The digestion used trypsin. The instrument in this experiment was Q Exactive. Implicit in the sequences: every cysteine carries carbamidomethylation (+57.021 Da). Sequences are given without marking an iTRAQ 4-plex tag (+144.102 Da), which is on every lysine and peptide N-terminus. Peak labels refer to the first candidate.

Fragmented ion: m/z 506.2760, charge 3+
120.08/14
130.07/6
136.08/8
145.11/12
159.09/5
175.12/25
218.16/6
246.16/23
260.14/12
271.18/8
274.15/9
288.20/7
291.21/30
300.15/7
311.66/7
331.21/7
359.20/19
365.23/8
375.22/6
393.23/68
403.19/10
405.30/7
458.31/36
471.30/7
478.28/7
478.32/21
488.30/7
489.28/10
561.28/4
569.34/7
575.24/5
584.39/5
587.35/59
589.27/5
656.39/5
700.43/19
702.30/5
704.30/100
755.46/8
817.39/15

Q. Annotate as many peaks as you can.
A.
m/z 145.11: cleaved tag
m/z 159.09: Imm-W
m/z 175.12: y1
m/z 246.16: a1
m/z 271.18: y2-NH3
m/z 274.15: b1
m/z 288.20: y2
m/z 300.15: int IEG
m/z 403.19: b2
m/z 458.31: y4
m/z 561.28: a3
m/z 569.34: y5-H2O
m/z 587.35: y5
m/z 589.27: b3
m/z 700.43: y6
m/z 704.30: b4
m/z 817.39: b5

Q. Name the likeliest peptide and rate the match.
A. EEWDIIEGLIR
Confidence: confident
Competing matches: nothing close

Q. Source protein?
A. 2,4-dienoyl-CoA reductase [(3E)-enoyl-CoA-producing], mitochondrial (Decr1, Q9CQ62), residues 320 to 330.

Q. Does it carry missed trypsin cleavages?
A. Count: 0.

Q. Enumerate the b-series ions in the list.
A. b1, b2, b3, b4 and b5.